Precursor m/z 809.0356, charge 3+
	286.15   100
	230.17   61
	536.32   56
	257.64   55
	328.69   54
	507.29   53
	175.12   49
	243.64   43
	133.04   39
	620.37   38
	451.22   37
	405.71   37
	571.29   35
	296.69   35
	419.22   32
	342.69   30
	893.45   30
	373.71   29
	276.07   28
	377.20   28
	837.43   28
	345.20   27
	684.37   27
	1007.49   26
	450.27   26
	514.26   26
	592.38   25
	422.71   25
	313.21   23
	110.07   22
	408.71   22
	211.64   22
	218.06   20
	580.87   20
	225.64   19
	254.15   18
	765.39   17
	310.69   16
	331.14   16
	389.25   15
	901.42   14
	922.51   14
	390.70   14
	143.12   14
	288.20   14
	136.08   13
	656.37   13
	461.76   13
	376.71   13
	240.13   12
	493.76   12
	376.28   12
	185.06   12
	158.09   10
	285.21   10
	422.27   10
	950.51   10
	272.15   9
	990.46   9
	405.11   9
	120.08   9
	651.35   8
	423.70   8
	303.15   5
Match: [TMT6plex]-M[Oxidation]HGLC[Carbamidomethyl]GIC[Carbamidomethyl]DENGANDFTLR
How sure: 0.99
Modified residues: a TMT 6/10/11-plex tag on the N-terminus, oxidation on M1, carbamidomethylation on C5 and carbamidomethylation on C8
Elemental formula: C96[13C]4H158N29[15N]O34S3
Monoisotopic mass: 2424.0823 Da
Share of listed intensity explained: 62%
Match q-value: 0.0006
Organism: Mus musculus
Interpreted peaks: 110.07 immonium H, 120.08 immonium F, 133.04 immonium C(cam), 158.09 y1-NH3, 175.12 y1, 218.06 int C[Carbamidomethyl]G, 230.17 whole tag, 257.64 b2^2, 276.07 int C[Carbamidomethyl]D, 286.15 b3^2, 288.20 y2, 331.14 int GLC[Carbamidomethyl], 342.69 b4^2, 377.20 b1, 389.25 y3, 405.11 int C[Carbamidomethyl]DE, 422.71 b5^2, 450.27 b2-CH4SO, 451.22 b6^2, 507.29 b3-CH4SO, 514.26 b2, 536.32 y4, 571.29 b3, 620.37 b4-CH4SO, 651.35 y5, 656.37 a4, 684.37 b4, 765.39 y6, 837.43 b6-CH4SO, 893.45 y8, 901.42 b6, 950.51 b7-CH4SO, 990.46 y9-NH3, 1007.49 y9

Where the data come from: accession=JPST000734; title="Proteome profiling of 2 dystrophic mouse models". The sample derives from Mus musculus. Recorded for this sample: strain: C57BL/6 background; material: tibialis anterior muscle; health: mixed: healthy and Duchenne muscular dystrophy models; time: 80 weeks of age; multiplexed genotypes: wild type, mdx, mdx52 (3 mice each); fraction: IEF fraction 53. Proteolysis: trypsin. Instrument used: Q Exactive. Fragmentation used: HCD.